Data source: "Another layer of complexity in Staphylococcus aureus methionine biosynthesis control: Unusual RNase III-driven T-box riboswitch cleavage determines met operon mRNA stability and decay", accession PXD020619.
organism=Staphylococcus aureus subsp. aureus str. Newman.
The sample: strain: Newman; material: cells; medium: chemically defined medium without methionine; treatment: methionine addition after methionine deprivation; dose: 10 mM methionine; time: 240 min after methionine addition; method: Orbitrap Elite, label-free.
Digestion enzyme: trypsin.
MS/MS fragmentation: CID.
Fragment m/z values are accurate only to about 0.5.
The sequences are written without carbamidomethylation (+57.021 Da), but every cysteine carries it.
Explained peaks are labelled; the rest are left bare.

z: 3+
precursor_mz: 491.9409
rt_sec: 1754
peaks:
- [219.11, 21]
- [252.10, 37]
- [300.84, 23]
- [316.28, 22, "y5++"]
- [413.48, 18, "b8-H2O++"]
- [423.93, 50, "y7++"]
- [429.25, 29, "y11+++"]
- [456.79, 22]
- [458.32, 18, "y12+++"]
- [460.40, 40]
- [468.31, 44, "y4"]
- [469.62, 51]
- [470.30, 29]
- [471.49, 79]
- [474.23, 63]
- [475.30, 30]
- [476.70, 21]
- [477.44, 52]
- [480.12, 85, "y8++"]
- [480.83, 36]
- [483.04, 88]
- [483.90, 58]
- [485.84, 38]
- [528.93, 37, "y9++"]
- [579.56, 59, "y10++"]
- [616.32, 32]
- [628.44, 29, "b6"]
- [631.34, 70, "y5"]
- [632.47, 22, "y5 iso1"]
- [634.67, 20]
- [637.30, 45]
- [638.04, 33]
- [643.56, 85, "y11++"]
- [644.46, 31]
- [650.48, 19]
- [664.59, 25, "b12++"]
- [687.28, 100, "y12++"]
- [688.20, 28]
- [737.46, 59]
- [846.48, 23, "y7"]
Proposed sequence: TSKTPLSQYLAHK
How sure: 0.99
Elemental formula: C66H108N18O20
Monoisotopic mass: 1472.7987 Da
Precursor error: +1.5 ppm
Matched intensity: 43%
Species: Staphylococcus aureus
Order not shown by the fragments: S7-Q8, L10-H12